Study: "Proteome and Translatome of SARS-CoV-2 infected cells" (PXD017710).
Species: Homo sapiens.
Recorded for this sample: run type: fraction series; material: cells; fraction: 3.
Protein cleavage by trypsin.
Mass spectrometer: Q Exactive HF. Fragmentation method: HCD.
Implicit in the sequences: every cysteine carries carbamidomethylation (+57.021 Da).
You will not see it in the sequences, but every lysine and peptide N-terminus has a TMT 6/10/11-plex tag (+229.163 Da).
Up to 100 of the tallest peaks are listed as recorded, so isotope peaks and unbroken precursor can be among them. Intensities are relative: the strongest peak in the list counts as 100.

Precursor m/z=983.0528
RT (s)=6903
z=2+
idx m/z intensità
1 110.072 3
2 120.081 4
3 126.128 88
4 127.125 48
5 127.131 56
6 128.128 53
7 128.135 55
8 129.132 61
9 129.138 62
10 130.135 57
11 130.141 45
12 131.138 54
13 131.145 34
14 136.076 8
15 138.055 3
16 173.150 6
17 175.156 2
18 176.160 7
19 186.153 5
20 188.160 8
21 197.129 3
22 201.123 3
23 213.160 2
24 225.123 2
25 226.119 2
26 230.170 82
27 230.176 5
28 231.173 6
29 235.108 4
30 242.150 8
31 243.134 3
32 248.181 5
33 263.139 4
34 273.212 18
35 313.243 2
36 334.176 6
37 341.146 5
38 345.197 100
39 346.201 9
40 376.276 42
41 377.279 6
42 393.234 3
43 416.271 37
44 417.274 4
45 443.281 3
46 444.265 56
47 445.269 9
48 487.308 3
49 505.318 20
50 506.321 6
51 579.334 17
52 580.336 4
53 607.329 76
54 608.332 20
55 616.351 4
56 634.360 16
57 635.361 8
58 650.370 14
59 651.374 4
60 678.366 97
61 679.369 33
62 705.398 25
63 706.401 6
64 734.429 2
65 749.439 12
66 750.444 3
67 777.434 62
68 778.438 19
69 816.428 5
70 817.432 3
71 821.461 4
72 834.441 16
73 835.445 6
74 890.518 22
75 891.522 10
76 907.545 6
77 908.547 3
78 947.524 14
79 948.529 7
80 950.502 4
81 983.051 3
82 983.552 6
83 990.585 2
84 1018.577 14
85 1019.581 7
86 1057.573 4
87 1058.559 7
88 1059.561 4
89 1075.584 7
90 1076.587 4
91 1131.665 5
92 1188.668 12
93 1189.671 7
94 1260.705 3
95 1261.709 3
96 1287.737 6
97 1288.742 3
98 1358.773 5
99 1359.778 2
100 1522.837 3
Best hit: DVYAVLQLEAEEK
Match confidence: almost certain, 99%
Mods: only the fixed ones
Monoisotopic mass: 1964.0872 Da
Precursor error: +2.0 ppm
Explained intensity: 94%
Bond coverage: 12 of 12
Protein match: Probable ATP-dependent RNA helicase DDX27 (DDX27, Q96GQ7)
Measured neutral mass: 1964.091 Da
Labelled peaks: 376.276 -> y1; 505.318 -> y2; 634.360 -> y3; 705.398 -> y4; 834.441 -> y5; 947.524 -> y6; 1075.584 -> y7; 1188.668 -> y8; 1287.737 -> y9; 1358.773 -> y10; 345.197 -> b1; 444.265 -> b2; 607.329 -> b3; 678.366 -> b4; 777.434 -> b5; 890.518 -> b6; 1018.577 -> b7; 1131.665 -> b8; 1260.705 -> b9; 487.308 -> y2-18; 616.351 -> y3-18; 816.428 -> y5-18; 1057.573 -> y7-18; 1058.559 -> y7-17; 416.271 -> a2; 579.334 -> a3; 650.370 -> a4; 749.439 -> a5; 990.585 -> a7; 983.051 -> precursor^2; 213.160 -> int(VL); 225.123 -> int(LE-18); 235.108 -> int(YA); 242.150 -> int(LQ); 243.134 -> int(LE); 263.139 -> int(VY); 334.176 -> int(VYA); 136.076 -> immonium Y; 230.170 -> whole tag; 126.128 -> reporter; 127.125 -> reporter; 127.131 -> reporter; 128.128 -> reporter; 128.135 -> reporter; 129.132 -> reporter; 129.138 -> reporter; 130.135 -> reporter; 130.141 -> reporter; 131.138 -> reporter; 131.145 -> reporter; 231.173 -> whole tag isotope; 346.201 -> b1 isotope; 377.279 -> y1 isotope; 417.274 -> a2 isotope; 445.269 -> b2 isotope; 506.321 -> y2 isotope; 580.336 -> a3 isotope; 608.332 -> b3 isotope; 635.361 -> y3 isotope; 651.374 -> a4 isotope; 679.369 -> b4 isotope; 706.401 -> y4 isotope; 750.444 -> a5 isotope; 778.438 -> b5 isotope; 817.432 -> y5-18 isotope; 835.445 -> y5 isotope; 891.522 -> b6 isotope; 948.529 -> y6 isotope; 983.552 -> precursor^2 isotope; 1019.581 -> b7 isotope; 1059.561 -> y7-17 isotope; 1076.587 -> y7 isotope; 1189.671 -> y8 isotope; 1261.709 -> b9 isotope; 1288.742 -> y9 isotope; 1359.778 -> y10 isotope